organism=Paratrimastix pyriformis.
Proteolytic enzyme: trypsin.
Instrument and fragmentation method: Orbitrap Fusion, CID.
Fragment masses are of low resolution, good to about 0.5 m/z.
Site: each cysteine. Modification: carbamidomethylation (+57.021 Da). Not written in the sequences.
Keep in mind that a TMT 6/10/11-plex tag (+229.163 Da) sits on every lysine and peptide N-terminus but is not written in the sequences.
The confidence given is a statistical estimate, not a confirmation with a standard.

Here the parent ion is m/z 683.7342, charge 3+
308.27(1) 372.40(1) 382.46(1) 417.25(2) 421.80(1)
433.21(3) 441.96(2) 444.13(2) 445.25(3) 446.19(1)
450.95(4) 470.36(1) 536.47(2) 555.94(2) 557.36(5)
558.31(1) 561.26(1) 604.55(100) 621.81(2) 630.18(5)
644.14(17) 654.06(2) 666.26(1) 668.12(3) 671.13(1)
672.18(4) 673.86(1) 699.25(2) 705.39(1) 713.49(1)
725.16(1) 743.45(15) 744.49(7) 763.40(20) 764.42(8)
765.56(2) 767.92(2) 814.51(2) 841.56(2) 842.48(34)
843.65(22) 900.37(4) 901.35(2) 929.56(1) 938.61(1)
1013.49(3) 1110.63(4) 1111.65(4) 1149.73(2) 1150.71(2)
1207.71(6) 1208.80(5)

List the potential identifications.
1. TLLWVPPLHPLNTYR 0.99

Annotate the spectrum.
444.13 is b2, 450.95 is y7++, 557.36 is b3, 558.31 is b3 13C, 604.55 is y10++, 644.14 is b9++, 743.45 is b4, 744.49 is b4 13C, 763.40 is y6, 764.42 is y6 13C, 842.48 is b5, 843.65 is b5 13C, 900.37 is y7, 901.35 is y7 13C, 1013.49 is y8, 1110.63 is y9, 1149.73 is b8, 1207.71 is y10, 1208.80 is y10 13C

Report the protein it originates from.
Phosphatidylserine synthase (PAPYR_789, A0ABQ8UYB4), residues 361 to 375.

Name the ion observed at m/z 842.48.
The ion observed at m/z 842.48 is b5. It represents the first 5 residues (TLLWV), charge 1+.